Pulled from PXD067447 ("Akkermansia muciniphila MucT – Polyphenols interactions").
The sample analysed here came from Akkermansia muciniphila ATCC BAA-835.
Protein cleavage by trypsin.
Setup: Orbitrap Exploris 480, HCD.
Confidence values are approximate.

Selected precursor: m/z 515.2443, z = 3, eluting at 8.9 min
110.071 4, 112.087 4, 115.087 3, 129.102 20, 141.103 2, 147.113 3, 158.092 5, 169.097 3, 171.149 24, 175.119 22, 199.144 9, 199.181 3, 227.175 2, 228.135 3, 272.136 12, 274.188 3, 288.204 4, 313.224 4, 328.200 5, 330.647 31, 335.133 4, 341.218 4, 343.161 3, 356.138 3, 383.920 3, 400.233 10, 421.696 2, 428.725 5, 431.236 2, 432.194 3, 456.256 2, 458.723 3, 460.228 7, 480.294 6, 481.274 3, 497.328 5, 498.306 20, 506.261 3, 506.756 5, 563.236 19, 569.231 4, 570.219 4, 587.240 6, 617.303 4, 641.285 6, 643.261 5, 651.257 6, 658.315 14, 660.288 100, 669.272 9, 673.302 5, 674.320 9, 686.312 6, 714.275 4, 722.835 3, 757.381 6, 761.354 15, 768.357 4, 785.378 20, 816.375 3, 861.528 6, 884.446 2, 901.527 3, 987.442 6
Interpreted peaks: y1+ +R at 175.119, y4+ +NNG at 460.228, y5+ +C at 563.236, y6+ +P at 660.288, y6++ at 330.647, y8+ +GV at 816.375, y10+ +GN at 987.442, y13++ +DDK at 673.302, y14++ +V at 722.835, b2+ +VV at 199.144, b8+ at 785.378, b9+ +V at 884.446, y1-NH3+ at 158.092, y6-NH3+ at 643.261, b8-NH3+ at 768.357, a2+ at 171.149, a8+ at 757.381, imm(R-NH3) at 112.087
Likeliest peptide: VVDDKGNGVPCNNGR
Estimated probability: 0.90
Competing matches: none
PTMs: none | Chemical formula: C61H102N22O23S | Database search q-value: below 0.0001 | Protein: PEP-CTERM protein-sorting domain-containing protein (Amuc_1978, B2UNS5) | Location: 170-184 | Observed mass: 1542.711 Da | Order not fixed by the main ion series: D3-K5, G6-N7, N12-G14